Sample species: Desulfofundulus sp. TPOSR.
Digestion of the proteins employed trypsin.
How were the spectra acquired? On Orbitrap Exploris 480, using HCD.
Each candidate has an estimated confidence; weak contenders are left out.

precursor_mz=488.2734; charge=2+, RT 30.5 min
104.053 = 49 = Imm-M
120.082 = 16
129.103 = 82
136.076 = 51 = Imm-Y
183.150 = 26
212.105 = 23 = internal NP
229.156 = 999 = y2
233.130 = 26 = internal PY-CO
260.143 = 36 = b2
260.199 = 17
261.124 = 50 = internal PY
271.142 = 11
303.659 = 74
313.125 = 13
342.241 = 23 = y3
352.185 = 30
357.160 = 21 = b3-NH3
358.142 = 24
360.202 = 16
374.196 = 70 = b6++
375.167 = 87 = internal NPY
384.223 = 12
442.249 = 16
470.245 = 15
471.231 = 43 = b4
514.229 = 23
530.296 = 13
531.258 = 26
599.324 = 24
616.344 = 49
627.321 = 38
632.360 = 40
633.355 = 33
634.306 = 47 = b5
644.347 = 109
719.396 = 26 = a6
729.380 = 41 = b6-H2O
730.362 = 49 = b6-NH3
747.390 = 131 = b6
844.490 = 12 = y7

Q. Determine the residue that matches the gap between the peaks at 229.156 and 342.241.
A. Subtraction gives 113.085, which matches the residue mass of leucine or isoleucine (L/I) (113.084).

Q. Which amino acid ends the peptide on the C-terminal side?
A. Leucine or isoleucine [L/I].

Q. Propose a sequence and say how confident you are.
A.
#1 MKNPYLPL - 95%

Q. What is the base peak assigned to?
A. Peak at m/z 229.156, assigned y2: the last 2 residues (PL), charge 1+.

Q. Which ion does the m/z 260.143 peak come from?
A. The ion at m/z 260.143 is b2, corresponding to the first 2 residues (MK), charge 1+.

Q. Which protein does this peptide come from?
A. Heterodisulfide reductase subunit F (GFC01_12495, A0A6N7IV98, Desulfofundulus thermobenzoicus), residues 1 to 8 (not unique: other genes encoding it, 1).

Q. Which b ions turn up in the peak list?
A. b2, b4, b5 and b6.